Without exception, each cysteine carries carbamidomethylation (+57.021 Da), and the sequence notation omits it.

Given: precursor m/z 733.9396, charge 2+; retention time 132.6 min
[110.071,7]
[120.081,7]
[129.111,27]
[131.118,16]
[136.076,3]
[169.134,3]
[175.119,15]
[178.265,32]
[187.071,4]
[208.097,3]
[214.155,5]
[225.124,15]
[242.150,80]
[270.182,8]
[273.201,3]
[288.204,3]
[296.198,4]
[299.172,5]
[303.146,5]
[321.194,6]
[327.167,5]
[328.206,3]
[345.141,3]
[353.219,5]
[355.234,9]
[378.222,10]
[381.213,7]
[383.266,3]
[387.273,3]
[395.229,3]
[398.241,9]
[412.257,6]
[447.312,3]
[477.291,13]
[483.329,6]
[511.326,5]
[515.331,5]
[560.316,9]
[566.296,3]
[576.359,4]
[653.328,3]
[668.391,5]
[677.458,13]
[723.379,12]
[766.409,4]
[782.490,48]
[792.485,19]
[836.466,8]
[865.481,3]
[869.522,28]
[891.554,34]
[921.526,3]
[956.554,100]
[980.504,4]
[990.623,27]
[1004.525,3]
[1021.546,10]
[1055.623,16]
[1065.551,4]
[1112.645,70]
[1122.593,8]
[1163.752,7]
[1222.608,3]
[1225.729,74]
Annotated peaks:
175.119 y1
214.155 a2
225.124 b2-17
242.150 b2
270.182 internal-LGV
288.204 y2
299.172 internal-QLG
355.234 b3
387.273 y3
395.229 b4-17
398.241 internal-QLGV
412.257 b4
483.329 a5
511.326 b5
515.331 y4
668.391 y13-18^2+
782.490 y7
869.522 y8
956.554 y9
1055.623 y10
1112.645 y11
1225.729 y12
Proposed peptides:
1. LQLGVSSPAVQVLR (0.99)
Modified residues: none | Chemical formula: C65H115N19O19 | Monoisotopic mass: 1465.8617 Da | Precursor mass error: +2.0 ppm | Explained intensity: 60% | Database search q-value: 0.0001 | Organism: Rhizobium etli | Precursor neutral mass: 1465.865 Da | Residues the ladder does not order: L1-Q2, P8-V10

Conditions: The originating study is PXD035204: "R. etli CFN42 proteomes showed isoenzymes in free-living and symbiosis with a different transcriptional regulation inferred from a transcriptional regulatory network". The analysed material came from Rhizobium etli CFN 42. Experimental condition: strain: CFN42; material: free-living cells; setting: free-living culture; time: 6 h growth; medium: minimal medium with ammonium chloride and succinate. Protein cleavage by trypsin. Mass spectrometer: LTQ. Fragmentation method: HCD.